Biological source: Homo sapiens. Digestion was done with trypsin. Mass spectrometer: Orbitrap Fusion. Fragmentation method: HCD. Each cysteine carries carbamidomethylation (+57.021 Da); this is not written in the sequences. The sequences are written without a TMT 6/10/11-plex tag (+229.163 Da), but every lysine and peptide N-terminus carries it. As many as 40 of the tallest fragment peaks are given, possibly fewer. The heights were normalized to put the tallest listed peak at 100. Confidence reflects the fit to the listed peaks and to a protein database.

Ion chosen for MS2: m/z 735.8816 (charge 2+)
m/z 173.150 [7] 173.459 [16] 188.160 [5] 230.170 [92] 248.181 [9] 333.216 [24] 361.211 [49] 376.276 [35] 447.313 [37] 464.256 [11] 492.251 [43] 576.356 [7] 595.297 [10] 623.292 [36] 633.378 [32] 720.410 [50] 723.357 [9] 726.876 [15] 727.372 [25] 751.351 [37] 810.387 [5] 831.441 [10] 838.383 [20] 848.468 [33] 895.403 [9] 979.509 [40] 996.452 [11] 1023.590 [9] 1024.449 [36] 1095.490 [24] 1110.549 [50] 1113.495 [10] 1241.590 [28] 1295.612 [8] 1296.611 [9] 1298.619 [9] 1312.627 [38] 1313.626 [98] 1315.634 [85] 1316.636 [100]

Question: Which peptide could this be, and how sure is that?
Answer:
1) MMMQSGEAK | confident, 99%

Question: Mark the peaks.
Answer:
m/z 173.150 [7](?) 173.459 [16](?) 188.160 [5](?) 230.170 [92](cleaved tag) 248.181 [9](?) 333.216 [24](a1) 361.211 [49](b1) 376.276 [35](y1) 447.313 [37](y2) 464.256 [11](a2) 492.251 [43](b2) 576.356 [7](y3) 595.297 [10](a3) 623.292 [36](b3) 633.378 [32](y4) 720.410 [50](y5) 723.357 [9](a4) 726.876 [15](precursor-H2O²⁺) 727.372 [25](precursor-NH3²⁺) 751.351 [37](b4) 810.387 [5](a5) 831.441 [10](y6-NH3) 838.383 [20](b5) 848.468 [33](y6) 895.403 [9](b6) 979.509 [40](y7) 996.452 [11](a7) 1023.590 [9](?) 1024.449 [36](b7) 1095.490 [24](b8) 1110.549 [50](y8) 1113.495 [10](?) 1241.590 [28](?) 1295.612 [8](?) 1296.611 [9](?) 1298.619 [9](?) 1312.627 [38](?) 1313.626 [98](?) 1315.634 [85](?) 1316.636 [100](?)